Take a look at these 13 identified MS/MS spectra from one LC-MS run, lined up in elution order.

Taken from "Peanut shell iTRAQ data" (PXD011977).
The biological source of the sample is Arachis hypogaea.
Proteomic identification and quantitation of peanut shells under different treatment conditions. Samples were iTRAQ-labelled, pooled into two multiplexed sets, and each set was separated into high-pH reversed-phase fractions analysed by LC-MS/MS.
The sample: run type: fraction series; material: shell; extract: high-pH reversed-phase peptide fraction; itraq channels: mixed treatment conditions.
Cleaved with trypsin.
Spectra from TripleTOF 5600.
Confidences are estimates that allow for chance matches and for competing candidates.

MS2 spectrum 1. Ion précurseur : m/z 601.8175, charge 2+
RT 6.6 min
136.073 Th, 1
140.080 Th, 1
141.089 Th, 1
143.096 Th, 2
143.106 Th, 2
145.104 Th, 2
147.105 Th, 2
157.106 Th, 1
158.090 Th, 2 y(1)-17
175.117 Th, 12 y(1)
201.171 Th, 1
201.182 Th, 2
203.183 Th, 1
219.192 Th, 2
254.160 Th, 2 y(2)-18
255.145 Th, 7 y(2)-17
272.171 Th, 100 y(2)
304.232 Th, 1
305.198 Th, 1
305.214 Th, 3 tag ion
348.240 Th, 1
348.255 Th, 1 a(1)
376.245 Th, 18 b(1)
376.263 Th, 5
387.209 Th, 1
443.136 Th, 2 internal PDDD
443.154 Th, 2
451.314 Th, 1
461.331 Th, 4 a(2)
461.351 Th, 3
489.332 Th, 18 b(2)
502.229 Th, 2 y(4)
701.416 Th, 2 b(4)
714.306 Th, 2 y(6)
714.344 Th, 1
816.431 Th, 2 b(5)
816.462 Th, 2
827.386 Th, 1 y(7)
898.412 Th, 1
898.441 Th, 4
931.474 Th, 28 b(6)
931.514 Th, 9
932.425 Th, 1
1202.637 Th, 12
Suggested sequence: (+304.21)-ALPDDDPR
Confidence: almost certain
Runners-up: none found

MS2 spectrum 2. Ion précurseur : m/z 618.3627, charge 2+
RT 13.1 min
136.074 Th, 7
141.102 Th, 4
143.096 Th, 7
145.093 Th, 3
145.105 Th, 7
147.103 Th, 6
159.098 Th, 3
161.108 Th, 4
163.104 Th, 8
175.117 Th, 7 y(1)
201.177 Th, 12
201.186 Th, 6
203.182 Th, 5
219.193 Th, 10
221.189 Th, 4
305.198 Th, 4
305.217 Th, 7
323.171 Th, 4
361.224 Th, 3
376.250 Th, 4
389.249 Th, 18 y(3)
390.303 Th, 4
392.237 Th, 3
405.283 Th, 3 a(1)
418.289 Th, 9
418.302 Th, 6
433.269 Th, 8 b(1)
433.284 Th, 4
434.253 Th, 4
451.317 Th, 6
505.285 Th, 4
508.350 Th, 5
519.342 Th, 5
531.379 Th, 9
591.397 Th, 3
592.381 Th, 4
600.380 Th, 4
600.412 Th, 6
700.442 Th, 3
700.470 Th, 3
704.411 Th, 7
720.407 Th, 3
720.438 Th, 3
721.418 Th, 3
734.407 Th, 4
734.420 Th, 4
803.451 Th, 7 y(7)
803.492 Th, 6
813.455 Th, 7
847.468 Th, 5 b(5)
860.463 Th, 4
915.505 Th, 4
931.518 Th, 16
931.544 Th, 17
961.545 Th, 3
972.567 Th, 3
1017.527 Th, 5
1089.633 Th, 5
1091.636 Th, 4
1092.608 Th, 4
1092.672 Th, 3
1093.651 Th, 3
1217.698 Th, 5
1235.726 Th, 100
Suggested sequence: (+304.21)-QVVTDLTR
Confidence: highly likely
Runners-up: none found

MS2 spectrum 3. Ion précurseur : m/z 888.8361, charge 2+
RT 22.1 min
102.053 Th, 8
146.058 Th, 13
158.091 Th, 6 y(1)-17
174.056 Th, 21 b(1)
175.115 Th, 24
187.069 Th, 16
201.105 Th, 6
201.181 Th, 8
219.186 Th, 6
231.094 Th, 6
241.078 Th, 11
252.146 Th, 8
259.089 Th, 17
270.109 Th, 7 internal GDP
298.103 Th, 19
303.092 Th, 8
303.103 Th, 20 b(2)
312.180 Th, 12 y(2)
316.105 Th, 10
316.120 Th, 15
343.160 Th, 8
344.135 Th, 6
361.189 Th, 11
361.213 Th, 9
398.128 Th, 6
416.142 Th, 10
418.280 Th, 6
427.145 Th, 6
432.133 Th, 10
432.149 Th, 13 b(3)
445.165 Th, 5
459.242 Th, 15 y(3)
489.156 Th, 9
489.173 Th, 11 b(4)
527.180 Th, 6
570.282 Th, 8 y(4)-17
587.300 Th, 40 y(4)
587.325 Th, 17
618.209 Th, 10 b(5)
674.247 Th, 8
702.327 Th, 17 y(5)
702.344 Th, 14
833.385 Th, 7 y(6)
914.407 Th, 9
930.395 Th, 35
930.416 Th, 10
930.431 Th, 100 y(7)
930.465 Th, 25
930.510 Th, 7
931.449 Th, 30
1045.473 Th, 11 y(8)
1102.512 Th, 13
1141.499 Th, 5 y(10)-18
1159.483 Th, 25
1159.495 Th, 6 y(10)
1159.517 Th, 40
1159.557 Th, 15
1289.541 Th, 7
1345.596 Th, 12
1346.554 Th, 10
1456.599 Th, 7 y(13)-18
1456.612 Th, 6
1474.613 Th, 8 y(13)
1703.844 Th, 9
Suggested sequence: (+42.01)-MEEGEGGDPMDQFHR
Confidence: almost certain
Runners-up: none found

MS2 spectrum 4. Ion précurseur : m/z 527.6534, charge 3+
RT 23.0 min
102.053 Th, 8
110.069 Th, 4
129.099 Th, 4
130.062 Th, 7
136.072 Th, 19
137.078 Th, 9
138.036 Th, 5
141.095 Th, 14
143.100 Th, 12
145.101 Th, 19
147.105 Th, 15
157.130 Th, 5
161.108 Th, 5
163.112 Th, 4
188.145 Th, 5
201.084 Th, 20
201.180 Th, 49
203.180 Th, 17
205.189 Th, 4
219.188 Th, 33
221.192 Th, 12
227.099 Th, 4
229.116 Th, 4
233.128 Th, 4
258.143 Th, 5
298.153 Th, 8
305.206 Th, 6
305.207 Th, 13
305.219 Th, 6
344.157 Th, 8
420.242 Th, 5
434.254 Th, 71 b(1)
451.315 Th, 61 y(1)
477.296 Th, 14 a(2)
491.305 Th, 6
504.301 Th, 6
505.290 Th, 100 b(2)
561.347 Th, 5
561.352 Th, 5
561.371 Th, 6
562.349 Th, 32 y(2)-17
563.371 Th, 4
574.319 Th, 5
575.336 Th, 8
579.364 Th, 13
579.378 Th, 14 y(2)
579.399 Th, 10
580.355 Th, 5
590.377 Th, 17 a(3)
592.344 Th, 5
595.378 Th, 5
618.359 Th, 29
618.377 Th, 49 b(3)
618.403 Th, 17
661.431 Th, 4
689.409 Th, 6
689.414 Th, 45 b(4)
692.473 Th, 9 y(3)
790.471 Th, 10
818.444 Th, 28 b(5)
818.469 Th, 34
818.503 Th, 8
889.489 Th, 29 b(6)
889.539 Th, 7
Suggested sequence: (+304.21)-EAIAEALQK(+304.21)
Confidence: almost certain
Runners-up: none found

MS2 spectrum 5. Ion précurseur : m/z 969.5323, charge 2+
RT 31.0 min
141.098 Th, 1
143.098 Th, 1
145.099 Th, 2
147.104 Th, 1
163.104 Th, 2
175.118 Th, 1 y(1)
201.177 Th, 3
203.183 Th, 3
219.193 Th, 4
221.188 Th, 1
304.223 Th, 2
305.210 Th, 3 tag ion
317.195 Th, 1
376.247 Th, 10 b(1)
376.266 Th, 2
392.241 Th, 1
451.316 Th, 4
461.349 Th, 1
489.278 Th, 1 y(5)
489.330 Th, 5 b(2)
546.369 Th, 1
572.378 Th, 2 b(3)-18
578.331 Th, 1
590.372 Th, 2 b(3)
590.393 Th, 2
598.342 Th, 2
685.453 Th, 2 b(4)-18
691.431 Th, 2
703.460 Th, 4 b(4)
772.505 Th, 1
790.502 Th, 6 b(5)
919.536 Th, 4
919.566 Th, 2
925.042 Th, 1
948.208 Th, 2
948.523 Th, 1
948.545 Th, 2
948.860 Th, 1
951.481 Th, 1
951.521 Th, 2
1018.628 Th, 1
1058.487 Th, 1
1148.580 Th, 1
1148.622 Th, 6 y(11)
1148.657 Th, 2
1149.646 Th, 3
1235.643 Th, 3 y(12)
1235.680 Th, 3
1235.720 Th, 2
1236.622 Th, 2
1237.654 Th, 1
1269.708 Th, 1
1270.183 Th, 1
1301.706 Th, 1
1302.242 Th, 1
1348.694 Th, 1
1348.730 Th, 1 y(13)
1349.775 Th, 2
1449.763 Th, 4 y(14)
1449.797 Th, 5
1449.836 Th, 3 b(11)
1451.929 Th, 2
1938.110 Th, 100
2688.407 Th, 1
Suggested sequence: (+304.21)-AITLSPNATLYAVGSR
Confidence: highly likely
Runners-up: none found

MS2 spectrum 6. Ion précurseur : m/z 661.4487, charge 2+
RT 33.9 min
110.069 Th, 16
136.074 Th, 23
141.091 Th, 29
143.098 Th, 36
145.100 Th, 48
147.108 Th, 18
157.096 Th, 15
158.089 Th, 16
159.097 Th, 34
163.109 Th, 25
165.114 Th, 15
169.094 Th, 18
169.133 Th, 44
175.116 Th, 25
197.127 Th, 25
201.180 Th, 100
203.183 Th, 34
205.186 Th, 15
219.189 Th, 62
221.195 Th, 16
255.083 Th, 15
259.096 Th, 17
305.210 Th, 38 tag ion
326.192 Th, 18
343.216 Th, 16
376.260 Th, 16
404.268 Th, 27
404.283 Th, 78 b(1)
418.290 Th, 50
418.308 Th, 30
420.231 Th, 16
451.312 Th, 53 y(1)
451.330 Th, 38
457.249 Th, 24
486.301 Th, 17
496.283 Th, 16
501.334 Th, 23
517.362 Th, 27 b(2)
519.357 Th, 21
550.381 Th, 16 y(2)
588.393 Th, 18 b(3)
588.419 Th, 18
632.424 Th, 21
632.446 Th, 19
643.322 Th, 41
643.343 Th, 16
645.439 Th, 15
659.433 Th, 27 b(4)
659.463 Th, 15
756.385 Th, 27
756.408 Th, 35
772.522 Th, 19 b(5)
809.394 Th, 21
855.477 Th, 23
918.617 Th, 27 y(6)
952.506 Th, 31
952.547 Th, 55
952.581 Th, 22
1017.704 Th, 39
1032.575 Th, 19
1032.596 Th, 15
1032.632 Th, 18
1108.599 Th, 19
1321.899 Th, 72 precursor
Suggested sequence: (+304.21)-VLAALVK(+304.21)
Confidence: highly likely
Runners-up: none found
Likely interfering peptide: (+304.21)-LTLVDGEPVLGENPAR (3+), giving y(1) = 175.116, y(4) = 457.249, b(3) = 632.424, y(9) = 952.506, b(7) = 1032.575

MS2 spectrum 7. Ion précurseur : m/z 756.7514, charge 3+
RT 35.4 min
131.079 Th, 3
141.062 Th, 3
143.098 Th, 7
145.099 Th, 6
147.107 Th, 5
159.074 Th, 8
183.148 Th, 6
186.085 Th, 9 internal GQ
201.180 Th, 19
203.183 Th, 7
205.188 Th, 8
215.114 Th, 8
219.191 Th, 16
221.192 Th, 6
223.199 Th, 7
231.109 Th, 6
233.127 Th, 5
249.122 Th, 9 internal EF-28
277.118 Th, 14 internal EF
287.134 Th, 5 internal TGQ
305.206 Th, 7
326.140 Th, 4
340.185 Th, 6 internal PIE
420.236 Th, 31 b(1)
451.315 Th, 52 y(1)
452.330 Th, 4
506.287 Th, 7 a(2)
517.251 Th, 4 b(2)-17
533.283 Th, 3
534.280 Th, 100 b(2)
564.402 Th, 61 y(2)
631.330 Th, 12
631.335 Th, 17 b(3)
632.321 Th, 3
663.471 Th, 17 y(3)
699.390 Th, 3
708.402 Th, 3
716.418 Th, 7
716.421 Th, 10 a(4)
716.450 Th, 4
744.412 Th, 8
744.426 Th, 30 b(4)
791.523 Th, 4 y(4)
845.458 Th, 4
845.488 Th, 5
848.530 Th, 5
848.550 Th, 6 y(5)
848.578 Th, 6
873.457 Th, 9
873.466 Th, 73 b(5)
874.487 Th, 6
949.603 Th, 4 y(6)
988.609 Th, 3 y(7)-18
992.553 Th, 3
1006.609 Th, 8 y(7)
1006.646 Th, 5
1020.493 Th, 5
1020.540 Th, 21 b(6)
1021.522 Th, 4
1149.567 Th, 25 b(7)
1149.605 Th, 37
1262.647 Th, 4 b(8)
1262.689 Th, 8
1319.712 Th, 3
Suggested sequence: (+304.21)-DNPIEFELGTGQVIK(+304.21)
Confidence: almost certain
Runners-up: none found

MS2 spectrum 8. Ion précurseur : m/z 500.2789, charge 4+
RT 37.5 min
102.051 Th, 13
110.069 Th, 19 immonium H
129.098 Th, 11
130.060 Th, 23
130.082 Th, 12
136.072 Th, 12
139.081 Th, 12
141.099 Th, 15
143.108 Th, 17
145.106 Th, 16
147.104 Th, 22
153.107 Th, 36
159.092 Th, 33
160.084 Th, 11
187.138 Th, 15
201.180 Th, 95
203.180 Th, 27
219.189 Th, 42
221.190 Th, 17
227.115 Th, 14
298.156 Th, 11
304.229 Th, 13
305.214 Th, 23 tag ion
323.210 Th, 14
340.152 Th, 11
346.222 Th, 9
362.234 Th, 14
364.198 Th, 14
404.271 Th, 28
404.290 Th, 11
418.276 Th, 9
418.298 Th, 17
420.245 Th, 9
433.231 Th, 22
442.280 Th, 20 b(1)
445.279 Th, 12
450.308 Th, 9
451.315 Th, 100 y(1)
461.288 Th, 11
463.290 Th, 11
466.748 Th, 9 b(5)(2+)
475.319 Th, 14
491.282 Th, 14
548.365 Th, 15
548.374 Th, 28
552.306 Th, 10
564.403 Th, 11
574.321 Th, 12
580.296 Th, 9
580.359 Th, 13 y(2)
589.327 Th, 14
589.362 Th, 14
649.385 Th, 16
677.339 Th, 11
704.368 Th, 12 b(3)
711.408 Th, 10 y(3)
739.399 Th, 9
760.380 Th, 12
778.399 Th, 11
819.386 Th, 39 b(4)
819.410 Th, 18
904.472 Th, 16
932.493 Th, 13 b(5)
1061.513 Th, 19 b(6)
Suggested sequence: (+304.21)-HFDDLELLMEK(+304.21)
Confidence: almost certain
Runners-up: none found

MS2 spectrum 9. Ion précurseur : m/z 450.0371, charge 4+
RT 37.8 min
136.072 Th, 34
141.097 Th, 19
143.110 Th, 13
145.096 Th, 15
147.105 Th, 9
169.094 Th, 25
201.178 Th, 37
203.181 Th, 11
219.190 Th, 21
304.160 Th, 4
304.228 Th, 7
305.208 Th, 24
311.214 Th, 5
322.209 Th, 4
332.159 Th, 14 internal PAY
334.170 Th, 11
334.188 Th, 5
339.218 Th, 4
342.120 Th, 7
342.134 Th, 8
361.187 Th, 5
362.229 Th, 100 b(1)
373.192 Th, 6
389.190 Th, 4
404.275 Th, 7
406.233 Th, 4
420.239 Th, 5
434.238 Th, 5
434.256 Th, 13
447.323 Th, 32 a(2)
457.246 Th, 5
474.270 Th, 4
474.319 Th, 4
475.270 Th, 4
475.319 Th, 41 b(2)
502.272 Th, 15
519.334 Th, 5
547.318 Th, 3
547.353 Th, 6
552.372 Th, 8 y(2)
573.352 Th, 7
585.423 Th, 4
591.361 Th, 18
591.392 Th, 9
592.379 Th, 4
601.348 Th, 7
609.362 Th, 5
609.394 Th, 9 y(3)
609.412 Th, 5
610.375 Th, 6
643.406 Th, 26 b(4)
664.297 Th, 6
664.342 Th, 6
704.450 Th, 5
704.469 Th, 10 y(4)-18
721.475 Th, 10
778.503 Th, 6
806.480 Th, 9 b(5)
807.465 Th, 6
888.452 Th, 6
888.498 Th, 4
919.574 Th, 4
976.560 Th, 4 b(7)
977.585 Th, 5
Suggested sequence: (+304.21)-GIPAYLGVLGTK(+304.21)
Confidence: almost certain
Runners-up: none found

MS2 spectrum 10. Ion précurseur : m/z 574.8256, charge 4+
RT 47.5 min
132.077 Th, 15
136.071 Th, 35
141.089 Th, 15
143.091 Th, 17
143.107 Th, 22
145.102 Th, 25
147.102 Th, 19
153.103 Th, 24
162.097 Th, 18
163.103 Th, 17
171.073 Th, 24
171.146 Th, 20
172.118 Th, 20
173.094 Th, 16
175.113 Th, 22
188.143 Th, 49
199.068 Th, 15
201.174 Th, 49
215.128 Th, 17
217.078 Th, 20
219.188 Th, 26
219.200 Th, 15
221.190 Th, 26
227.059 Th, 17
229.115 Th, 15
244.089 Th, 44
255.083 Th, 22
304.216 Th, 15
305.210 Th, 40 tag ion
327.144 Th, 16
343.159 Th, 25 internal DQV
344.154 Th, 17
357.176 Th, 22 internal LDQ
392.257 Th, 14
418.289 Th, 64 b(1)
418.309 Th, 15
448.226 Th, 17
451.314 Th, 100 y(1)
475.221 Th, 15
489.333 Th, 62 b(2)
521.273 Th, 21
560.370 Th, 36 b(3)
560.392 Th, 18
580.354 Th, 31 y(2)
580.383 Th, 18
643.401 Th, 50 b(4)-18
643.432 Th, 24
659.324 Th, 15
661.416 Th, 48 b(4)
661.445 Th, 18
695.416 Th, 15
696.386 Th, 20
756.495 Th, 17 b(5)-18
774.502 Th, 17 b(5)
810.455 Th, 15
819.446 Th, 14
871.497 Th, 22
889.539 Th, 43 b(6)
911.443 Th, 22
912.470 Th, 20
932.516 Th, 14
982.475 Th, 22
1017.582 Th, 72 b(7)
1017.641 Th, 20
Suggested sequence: (+304.21)-LAATLDQVVVATDDEK(+304.21)
Confidence: almost certain
Runners-up: none found

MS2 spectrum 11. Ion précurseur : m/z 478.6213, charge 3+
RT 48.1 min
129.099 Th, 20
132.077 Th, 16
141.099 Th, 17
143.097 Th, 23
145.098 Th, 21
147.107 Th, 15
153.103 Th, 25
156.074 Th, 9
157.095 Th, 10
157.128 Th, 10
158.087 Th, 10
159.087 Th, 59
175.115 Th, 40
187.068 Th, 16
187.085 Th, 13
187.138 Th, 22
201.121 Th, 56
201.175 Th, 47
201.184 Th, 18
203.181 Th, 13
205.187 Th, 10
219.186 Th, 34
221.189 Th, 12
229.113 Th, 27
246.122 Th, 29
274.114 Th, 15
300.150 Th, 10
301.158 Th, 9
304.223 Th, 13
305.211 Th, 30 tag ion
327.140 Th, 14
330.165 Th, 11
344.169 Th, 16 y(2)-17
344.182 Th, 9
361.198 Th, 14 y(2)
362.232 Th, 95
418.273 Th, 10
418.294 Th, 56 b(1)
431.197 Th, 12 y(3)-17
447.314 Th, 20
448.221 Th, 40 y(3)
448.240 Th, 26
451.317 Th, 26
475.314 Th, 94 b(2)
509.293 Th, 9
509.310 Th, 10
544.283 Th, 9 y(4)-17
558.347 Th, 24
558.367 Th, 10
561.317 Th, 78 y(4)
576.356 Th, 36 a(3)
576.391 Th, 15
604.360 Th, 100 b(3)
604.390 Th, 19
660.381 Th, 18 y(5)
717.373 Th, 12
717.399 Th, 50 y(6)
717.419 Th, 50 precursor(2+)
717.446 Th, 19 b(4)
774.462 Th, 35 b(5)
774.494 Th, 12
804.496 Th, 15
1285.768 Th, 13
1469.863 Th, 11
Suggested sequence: (+304.21)-LGELGVLSWR
Confidence: almost certain
Runners-up: none found

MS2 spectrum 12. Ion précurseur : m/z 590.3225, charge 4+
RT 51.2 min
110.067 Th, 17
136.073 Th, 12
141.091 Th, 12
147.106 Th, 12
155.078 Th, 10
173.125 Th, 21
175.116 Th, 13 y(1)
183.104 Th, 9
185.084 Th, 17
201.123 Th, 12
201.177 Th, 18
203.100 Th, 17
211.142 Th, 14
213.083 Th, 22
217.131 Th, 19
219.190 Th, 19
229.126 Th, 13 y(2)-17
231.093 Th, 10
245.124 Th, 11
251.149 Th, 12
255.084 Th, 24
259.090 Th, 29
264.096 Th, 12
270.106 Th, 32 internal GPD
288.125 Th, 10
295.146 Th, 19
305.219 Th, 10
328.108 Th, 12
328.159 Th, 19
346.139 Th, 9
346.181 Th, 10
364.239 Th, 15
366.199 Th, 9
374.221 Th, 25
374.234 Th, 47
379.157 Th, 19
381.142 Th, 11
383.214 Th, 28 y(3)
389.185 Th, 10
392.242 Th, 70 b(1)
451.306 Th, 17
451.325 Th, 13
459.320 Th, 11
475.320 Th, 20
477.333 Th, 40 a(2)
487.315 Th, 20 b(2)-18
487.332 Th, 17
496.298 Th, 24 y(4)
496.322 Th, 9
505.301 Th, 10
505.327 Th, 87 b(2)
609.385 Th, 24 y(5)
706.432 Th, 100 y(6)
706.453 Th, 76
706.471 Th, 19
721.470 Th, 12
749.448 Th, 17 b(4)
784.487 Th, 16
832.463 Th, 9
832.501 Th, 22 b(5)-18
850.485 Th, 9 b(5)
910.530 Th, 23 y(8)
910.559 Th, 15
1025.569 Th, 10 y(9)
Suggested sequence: (+304.21)-SLPFTVTEGPDGFPLIHAR
Confidence: almost certain
Runners-up: none found

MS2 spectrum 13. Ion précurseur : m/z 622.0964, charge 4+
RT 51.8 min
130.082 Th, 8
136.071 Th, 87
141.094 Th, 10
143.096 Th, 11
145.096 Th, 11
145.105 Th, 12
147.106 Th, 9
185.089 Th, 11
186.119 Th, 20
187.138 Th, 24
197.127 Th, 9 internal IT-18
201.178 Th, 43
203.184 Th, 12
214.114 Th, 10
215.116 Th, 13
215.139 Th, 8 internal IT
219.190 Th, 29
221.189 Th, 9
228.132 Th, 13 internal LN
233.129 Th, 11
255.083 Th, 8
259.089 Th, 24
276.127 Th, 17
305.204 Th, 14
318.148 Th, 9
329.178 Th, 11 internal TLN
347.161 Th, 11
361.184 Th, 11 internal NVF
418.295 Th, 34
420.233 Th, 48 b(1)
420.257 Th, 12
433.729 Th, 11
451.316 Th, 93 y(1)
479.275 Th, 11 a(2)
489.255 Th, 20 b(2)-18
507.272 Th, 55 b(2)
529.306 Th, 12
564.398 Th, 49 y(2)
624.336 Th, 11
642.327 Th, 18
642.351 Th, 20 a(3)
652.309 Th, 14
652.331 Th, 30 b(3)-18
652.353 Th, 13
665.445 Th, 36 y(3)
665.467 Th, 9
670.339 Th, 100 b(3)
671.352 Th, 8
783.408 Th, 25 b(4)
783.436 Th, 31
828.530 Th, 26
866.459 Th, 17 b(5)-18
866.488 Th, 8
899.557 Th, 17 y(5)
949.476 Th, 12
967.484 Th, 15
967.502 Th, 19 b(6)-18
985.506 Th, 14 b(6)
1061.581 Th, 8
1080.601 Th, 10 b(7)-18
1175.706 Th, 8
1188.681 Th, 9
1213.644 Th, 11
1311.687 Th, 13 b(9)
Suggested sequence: (+304.21)-DSYITTLNVFQAYTLK(+304.21)
Confidence: almost certain
Runners-up: none found